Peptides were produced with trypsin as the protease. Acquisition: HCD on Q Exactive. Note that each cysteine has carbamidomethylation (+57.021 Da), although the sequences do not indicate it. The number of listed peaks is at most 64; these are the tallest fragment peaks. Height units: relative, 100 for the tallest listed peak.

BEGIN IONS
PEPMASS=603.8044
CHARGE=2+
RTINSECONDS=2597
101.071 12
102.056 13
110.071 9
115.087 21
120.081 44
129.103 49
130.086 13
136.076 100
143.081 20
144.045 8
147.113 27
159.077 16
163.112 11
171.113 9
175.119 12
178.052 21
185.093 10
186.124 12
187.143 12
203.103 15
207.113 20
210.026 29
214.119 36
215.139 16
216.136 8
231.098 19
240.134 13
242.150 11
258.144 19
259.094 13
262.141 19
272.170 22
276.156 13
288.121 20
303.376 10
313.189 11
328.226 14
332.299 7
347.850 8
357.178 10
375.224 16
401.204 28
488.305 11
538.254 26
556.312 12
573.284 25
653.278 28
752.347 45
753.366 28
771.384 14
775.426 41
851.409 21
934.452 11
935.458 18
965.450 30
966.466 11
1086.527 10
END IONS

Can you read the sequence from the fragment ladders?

In neutral form, the 2+ precursor at m/z 603.8044 has a mass of 1205.594 Da.

Here is the y series, read from the C-terminus and starting from water plus a proton (19.018):
y1 147.113: +128.095 = K
y2 276.156: +129.043 = E
y4 538.254: +262.098 = a gap that could be D + F, or M + M
y5 653.278: +115.024 = D
y6 752.347: +99.069 = V
y7 851.409: +99.062 = V
y8 965.450: +114.041 = N
Subtract the last y ion from the whole peptide (MH+): 241.15 = a gap that could be L/I + Q

Beginning at a proton (1.007), read the b ions from the N-terminus:
b2 143.081: +142.074 = possibly A + A
b3 242.150: +99.069 = V

Together the steps give [142.074 Da]VNVVD[262.098 Da]EK, with each open stretch written as its mass.

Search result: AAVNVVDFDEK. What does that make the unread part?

AA accounts for the 142.074 gap (calc. 142.074).
FD accounts for the 262.098 gap (calc. 262.095).
Calculated mass 1205.593 Da; observed 1205.594 Da.

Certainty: secure
Identified fragments: 129.103 -> y1-H2O | 752.347 -> y6 | 120.081 -> imm(F) | 965.450 -> y8 | 653.278 -> y5 | 147.113 -> y1 | 538.254 -> y4 | 115.087 -> a2 | 851.409 -> y7 | 143.081 -> b2 | 258.144 -> y2-H2O | 276.156 -> y2 | 130.086 -> y1-NH3 | 102.056 -> imm(E) | 313.189 -> internal-VNV | 242.150 -> b3